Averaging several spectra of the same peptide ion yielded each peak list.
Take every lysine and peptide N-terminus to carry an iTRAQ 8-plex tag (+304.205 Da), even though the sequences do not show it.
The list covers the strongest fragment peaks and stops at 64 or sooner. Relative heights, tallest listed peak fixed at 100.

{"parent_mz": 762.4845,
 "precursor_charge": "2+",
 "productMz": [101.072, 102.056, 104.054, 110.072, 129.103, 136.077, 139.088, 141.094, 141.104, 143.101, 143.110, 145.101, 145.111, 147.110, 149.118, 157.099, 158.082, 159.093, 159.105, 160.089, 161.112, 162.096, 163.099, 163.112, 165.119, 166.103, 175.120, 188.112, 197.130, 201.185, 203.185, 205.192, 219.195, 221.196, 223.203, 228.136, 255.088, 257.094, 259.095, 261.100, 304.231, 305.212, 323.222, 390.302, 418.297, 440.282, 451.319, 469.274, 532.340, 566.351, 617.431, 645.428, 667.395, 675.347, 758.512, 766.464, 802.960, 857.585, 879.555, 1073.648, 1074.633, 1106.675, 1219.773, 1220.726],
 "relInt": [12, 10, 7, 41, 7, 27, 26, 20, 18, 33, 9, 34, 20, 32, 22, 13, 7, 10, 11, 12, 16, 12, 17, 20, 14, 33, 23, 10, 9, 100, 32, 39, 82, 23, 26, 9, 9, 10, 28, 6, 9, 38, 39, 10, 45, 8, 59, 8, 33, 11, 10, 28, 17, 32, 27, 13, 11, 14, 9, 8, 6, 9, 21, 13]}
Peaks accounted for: 305.212 = intact tag, 390.302 = a1, 418.297 = b1, 440.282 = y5++, 451.319 = y1, 532.340 = b2, 566.351 = y2, 617.431 = a3, 645.428 = b3, 667.395 = y3, 758.512 = b4, 766.464 = y4, 857.585 = b5, 879.555 = y5, 1073.648 = b7, 1106.675 = y7
Leading candidate: LNLLVTDK (99%)
PTMs: only the fixed ones | Source protein: Glutamine--tRNA ligase (glnS, P00962) | Species: Escherichia coli | Order not shown by the fragments: none

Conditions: Source species: Escherichia coli. The fragments were produced by HCD.